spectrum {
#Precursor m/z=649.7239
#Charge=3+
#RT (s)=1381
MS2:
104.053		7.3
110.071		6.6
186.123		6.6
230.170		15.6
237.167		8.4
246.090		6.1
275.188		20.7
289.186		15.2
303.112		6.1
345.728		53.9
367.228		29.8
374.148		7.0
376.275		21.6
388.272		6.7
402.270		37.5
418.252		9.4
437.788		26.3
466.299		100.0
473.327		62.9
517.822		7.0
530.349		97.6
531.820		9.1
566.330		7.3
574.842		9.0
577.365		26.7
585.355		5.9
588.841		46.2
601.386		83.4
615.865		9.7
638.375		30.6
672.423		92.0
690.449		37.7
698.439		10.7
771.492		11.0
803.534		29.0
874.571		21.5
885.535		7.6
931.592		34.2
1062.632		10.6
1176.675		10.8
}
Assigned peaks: 376.28 = y1; 473.33 = y2; 237.17 = y2^2+; 530.35 = y3; 601.39 = y4; 672.42 = y5; 771.49 = y6; 885.54 = y7; 367.23 = b1; 577.37 = b3; 289.19 = b3^2+; 690.45 = b4; 345.73 = b4^2+; 803.53 = b5; 402.27 = b5^2+; 874.57 = b6; 437.79 = b6^2+; 931.59 = b7; 466.30 = b7^2+; 1062.63 = b8; 531.82 = b8^2+; 1176.68 = b9; 588.84 = b9^2+; 638.38 = b10^2+; 246.09 = int. MN; 303.11 = int. GMN; 374.15 = int. AGMN; 104.05 = imm. M; 110.07 = imm. H; 230.17 = whole tag
Peptide call: [+229.1629]-HPILLAGMNVAAGPK[+229.1629] (99%)
Modified residues: a TMT 6/10/11-plex tag on the N-terminus and a TMT 6/10/11-plex tag on K15
Formula: C83[13C]8H153N21[15N]2O21S
Error: -2.2 ppm
Matched intensity: 91%
Bond coverage: 13 of 14
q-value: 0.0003
From protein: 2-nitropropane dioxygenase-like protein (CTHT_0038630, G0S8M6)
Taxon: Chaetomium thermophilum
Neutral mass: 1946.150 Da
Stretches of unproven order: P2-I3

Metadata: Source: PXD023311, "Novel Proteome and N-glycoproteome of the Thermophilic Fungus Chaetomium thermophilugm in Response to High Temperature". Species sampled: Thermochaetoides thermophila. Proteins were digested with trypsin. The mass spectrometer used was Q Exactive Plus, with HCD as the fragmentation method.